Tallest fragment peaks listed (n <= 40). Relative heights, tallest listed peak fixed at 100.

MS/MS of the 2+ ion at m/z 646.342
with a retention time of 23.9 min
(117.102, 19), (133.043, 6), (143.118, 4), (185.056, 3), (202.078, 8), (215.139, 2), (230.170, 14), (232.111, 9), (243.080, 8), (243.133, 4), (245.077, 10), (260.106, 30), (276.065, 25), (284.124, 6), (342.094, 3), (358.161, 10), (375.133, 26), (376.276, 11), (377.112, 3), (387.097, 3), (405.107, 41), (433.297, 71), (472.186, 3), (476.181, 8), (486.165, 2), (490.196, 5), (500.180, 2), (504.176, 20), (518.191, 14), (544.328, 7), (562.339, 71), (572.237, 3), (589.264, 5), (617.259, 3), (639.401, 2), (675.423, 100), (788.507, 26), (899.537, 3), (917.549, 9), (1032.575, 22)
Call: VC[+57.0215]DEILEGK[+229.1629]
ID confidence: confident, 99%
Competing matches: none
PTMs: carbamidomethylation on C2 and a TMT 6/10/11-plex tag on K9
Formula: C52[13C]4H95N12[15N]O19S
Explained intensity: 89%
Bond coverage: 7 of 8
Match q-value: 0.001
Ions assigned: y1 376.28, y2 433.30, y3 562.34, y4 675.42, y5 788.51, y6 917.55, y7 1032.58, b2 260.11, b3 375.13, b4 504.18, b5 617.26, y3-H2O 544.33, y6-H2O 899.54, b4-H2O 486.17, a2 232.11, a4 476.18, a5 589.26, EI-CO internal 215.14, EI internal 243.13, DE internal 245.08, C[+57.0215]D internal 276.07, DEI internal 358.16, C[+57.0215]DE-H2O internal 387.10, C[+57.0215]DE internal 405.11, C[+57.0215]DEI internal 518.19, imm(C(cam)) 133.04, intact tag 230.17

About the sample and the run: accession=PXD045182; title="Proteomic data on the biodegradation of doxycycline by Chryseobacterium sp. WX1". Sampled organism(s): Chryseobacterium sp. P567. Conditions of this sample: strain: WX1; material: cells; time: 24 h; medium: doxycycline degradation medium. The digestion used trypsin. The fragmentation method was HCD, and the measurements were made on Orbitrap Exploris 480.